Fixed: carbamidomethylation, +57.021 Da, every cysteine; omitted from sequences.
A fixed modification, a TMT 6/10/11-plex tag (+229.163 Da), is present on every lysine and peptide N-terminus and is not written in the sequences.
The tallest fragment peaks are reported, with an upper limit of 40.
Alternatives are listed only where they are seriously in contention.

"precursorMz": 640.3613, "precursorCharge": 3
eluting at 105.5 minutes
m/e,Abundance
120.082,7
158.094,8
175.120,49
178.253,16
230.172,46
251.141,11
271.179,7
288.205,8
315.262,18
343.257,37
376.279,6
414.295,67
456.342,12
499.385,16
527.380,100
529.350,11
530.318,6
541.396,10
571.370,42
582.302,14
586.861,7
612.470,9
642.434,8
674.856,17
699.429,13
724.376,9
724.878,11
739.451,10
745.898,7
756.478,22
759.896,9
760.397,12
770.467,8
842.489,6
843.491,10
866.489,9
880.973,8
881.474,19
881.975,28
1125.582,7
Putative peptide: LLDQAQAGDNIGALLR plus a sodium ion in place of a proton (+21.982 Da), site not determined - high
Protein: Elongation factor Tu (tuf, B8G1W4) | Protein positions: 271-286 | Species: Desulfitobacterium hafniense | Measured neutral mass: 1918.062 Da
Interpreted peaks: y1-NH3 158.094; y1 175.120; tag ion 230.172; y2-NH3 271.179; y2 288.205; a1 315.262; b1 343.257; b2 456.342; y5 529.350; b3 571.370; y6 642.434; y13++ 674.856; b4 699.429; y7-NH3 739.451; y7 756.478; b5 770.467

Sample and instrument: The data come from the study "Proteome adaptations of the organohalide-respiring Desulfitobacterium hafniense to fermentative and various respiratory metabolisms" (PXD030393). Organism of origin: Desulfitobacterium hafniense DCB-2. Conditions of this sample: strain: DCB-2; material: cells; extract: OFF-Gel peptide fraction; fraction: 01. The protein sample was treated with trypsin for digestion. Mass spectrometer: Orbitrap Fusion Lumos. Fragmentation method: HCD.